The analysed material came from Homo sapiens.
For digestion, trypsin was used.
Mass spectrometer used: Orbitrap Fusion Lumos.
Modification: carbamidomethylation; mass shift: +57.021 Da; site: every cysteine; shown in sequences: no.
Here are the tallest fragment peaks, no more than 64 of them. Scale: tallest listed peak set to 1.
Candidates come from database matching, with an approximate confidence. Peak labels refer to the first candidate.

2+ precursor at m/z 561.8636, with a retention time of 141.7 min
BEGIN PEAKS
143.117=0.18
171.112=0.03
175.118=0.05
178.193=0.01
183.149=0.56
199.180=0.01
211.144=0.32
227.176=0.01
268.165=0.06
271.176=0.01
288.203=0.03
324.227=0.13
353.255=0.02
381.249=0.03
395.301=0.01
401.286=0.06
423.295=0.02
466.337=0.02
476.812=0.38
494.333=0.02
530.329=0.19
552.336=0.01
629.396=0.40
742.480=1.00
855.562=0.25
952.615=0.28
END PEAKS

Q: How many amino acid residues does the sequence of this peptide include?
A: 10 residues in total.

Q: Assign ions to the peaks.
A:
| m/z | ion |
|---|---|
| 175.12 | y1 +R |
| 288.20 | y2 +L |
| 401.29 | y3 +L |
| 530.33 | y4 +E |
| 629.40 | y5 +V |
| 742.48 | y6 +L |
| 855.56 | y7 +I |
| 952.62 | y8 +P |
| 476.81 | y8²⁺ |
| 171.11 | b2 +GL |
| 268.17 | b3 +P |
| 381.25 | b4 +I |
| 494.33 | b5 +L |
| 271.18 | y2-NH3 |
| 143.12 | a2 |
| 353.26 | a4 |
| 466.34 | a5 |
| 183.15 | internal LP-CO |
| 199.18 | internal IL-CO |
| 211.14 | internal LP |
| 227.18 | internal IL |
| 324.23 | internal LPI |
| 423.30 | internal PILV |
| 552.34 | internal PILVE |

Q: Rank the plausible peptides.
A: GLPILVELLR [high]

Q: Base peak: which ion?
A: Assignment for m/z 742.480: y6, i.e. the last 6 residues (LVELLR), charge 1+.

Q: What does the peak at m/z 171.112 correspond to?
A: m/z 171.112: b2, the first 2 residues (GL), charge 1+.